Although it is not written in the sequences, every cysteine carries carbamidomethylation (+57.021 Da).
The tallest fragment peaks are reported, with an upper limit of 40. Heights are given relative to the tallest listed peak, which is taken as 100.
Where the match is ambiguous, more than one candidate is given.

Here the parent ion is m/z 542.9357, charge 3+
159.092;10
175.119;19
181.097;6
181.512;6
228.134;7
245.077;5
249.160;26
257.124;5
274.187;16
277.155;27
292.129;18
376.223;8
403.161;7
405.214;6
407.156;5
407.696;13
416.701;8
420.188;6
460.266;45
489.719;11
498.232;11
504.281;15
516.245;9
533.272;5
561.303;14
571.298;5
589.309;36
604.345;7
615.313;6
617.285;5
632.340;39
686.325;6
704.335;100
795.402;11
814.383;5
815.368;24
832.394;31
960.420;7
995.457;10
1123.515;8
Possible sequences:
  YLVQGAYQDEWVR (confidence 99%)
PTMs: none | Chemical formula: C75H107N19O22 | Theoretical neutral mass: 1625.7838 Da | Backbone bonds with an ion: 11 of 12 | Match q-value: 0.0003 | Measured neutral mass: 1625.785 Da
Fragment annotation: 175.119 y1, 274.187 y2, 460.266 y3, 589.309 y4, 704.335 y5, 832.394 y6, 416.701 y6^2, 995.457 y7, 498.232 y7^2, 1123.515 y9, 277.155 b2, 376.223 b3, 504.281 b4, 561.303 b5, 632.340 b6, 795.402 b7, 571.298 y4-H2O, 686.325 y5-H2O, 814.383 y6-H2O, 815.368 y6-NH3, 407.696 y6-H2O^2, 489.719 y7-NH3^2, 617.285 y10-H2O^2, 615.313 b6-NH3, 249.160 a2, 604.345 a6, 228.134 internal VQ, 245.077 internal DE, 257.124 internal QGA, 292.129 internal YQ, 407.156 internal YQD, 420.188 internal QGAY, 159.092 immonium W

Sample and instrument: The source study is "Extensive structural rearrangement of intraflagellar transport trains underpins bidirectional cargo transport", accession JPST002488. Organism: Chlamydomonas reinhardtii. Sample conditions: strain: CC-4422 (dhc1b-3, mt+); genotype: dhc1b-3 temperature-sensitive dynein-2 heavy chain mutant; material: cilia; treatment: 34 °C for 10 hours, in situ DSSO cross-linking; medium: Tris-acetate-phosphate (TAP); extract: DSSO cross-linked peptides, size exclusion chromatography fraction; fraction: SEC B12. Digestion of the proteins employed trypsin. Analysis was carried out on Orbitrap Eclipse.